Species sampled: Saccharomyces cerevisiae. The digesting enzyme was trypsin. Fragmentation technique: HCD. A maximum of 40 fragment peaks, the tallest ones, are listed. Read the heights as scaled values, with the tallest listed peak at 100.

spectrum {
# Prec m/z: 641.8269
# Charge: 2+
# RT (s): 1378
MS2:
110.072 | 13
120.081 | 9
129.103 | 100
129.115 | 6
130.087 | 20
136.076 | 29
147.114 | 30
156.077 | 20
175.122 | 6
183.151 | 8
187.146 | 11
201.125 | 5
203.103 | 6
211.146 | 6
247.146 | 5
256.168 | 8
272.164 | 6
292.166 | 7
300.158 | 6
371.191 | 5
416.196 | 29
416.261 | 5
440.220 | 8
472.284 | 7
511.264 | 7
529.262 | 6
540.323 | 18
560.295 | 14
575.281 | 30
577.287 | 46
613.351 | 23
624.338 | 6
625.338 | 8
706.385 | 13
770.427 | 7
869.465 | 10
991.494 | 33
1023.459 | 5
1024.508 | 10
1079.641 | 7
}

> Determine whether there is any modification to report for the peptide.
The answer is no.

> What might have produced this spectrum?
YKGNNPSDFIK
Reliability: secure, 99%

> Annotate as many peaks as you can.
Imm-F at 120.081; y1-H2O at 129.103; y1-NH3 at 130.087; Imm-Y at 136.076; y1 at 147.114; b2 at 292.166; y10 2+ at 560.295; b5 at 577.287; y6 at 706.385; y9 at 991.494; b9 at 1023.459

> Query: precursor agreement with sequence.
The deviation from the calculated m/z of 641.8250 is +3.0 ppm.

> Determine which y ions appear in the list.
y1, y6, y9 and y10.

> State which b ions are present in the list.
b2, b5 and b9.